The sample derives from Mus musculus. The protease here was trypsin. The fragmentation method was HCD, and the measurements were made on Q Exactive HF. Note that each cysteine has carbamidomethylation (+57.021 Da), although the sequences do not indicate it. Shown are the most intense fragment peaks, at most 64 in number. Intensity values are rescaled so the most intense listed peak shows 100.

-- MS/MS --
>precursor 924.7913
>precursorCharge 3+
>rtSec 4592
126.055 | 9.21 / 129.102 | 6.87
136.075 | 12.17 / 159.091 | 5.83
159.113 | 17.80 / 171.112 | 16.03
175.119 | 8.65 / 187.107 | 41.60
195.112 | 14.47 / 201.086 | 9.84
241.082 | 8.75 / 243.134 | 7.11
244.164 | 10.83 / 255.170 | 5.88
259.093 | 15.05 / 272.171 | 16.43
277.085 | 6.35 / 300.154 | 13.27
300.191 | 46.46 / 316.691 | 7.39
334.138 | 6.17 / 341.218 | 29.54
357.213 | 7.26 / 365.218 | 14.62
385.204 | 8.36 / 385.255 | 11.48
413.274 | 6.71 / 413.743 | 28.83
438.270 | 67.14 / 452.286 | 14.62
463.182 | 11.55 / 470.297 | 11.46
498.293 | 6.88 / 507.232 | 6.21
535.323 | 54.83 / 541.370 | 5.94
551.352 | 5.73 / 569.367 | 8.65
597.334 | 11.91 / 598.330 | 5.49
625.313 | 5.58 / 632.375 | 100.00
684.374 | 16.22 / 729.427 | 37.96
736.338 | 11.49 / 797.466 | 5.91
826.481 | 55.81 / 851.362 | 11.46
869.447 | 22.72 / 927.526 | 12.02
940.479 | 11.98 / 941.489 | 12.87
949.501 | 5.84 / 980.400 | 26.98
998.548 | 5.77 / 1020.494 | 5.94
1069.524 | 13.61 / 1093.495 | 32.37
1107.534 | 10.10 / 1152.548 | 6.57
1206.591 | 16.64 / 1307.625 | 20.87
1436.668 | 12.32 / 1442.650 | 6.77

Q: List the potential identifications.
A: SVLLGVDLGSMDEEEEAATPPPPPPPK
Posterior probability: 99%
Not ruled out: n/a

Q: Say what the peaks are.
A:
y1-H2O 129.102
a2 159.113
y3++ 171.112
b2 187.107
internal PP 195.112
internal EA 201.086
internal EE-H2O 241.082
y2 244.164
internal EE 259.093
b3 300.191
y6++ 316.691
y3 341.218
y7++ 365.218
internal LGVD 385.204
b4 413.274
y8++ 413.743
y4 438.270
b5-H2O 452.286
b5 470.297
y5 535.323
a6 541.370
b6-H2O 551.352
b6 569.367
y6 632.375
y7 729.427
b8 797.466
y8 826.481
y9 927.526
y21-H2O++ 1093.495

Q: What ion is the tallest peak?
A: m/z: 632.375 | Ion: y6 | Description: the last 6 residues (PPPPPK), charge 1+

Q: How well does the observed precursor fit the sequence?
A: Calculated m/z 924.7931 implies an error of -2.0 ppm.

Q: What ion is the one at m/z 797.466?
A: m/z 797.466 is labelled b8, which refers to the first 8 residues (SVLLGVDL), charge 1+.